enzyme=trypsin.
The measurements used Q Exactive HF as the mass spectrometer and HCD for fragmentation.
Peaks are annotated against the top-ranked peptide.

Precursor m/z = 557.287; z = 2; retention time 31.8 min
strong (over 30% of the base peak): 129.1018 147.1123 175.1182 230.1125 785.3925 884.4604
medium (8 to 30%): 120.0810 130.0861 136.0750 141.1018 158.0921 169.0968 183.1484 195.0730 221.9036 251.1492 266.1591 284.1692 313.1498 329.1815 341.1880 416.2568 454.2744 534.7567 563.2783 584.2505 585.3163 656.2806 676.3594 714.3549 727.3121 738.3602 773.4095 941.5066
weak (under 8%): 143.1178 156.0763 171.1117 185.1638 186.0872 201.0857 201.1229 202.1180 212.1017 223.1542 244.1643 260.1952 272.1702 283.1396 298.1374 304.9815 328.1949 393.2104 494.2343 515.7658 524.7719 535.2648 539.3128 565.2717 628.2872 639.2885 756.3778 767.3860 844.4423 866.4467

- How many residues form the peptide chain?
  Residue count: 10.

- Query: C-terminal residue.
  Lysine, K.

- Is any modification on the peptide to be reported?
  No, none.

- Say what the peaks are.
  y1 at 147.1123; y2 at 284.1692; y3 at 341.1880; y4 at 454.2744; y5 at 585.3163; y6 at 714.3549; y7 at 785.3925; y8 at 884.4604; b2 at 230.1125; b3 at 329.1815; y1-H2O at 129.1018; y1-NH3 at 130.0861; y2-H2O at 266.1591; y7-H2O at 767.3860; y8-H2O at 866.4467; b2-H2O at 212.1017; a2 at 202.1180; int. VA-CO at 143.1178; int. VA at 171.1117; int. AE at 201.0857

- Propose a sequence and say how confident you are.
  * TQVAEMLGHK | 99%

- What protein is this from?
  WD repeat-containing protein 62 (Wdr62, Q3U3T8), residues 146 to 155.